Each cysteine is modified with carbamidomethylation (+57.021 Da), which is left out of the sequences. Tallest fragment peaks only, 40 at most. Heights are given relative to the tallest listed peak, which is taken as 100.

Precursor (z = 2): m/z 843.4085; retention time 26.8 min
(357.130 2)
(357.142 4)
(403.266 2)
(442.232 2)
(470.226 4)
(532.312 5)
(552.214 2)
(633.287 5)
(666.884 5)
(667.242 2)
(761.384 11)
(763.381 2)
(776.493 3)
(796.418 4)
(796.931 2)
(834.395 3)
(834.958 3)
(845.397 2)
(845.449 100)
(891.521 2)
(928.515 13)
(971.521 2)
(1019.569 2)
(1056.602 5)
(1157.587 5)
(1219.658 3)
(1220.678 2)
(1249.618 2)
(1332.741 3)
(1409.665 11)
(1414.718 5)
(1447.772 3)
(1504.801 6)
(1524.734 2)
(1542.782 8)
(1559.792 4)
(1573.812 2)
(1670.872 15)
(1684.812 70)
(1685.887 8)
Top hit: YICDN(deam)QDTISSKLK
Reliability: fairly high
Alternative assignments: none
Chemical formula: C71H116N18O27S
Error: +2.8 ppm
Intensity explained: 8%
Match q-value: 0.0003
From protein: Albumin (ALB, P02769)
Position in protein: 286-299
Measured neutral mass: 1684.802 Da
Order not shown by the fragments: Y1-I2, T8-K14
Peak identities:
m/z 552.214: b4
m/z 667.242: b5
m/z 776.493: y7
m/z 834.395: prec-H2O++
m/z 891.521: y8
m/z 1019.569: y9
m/z 1249.618: y11
m/z 1409.665: y12

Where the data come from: Sample species: Chryseobacterium nematophagum. Sample conditions: material: culture supernatant (secreted proteins); time: overnight culture; extract: TCA precipitation. Protease: trypsin. Instrument | timsTOF HT.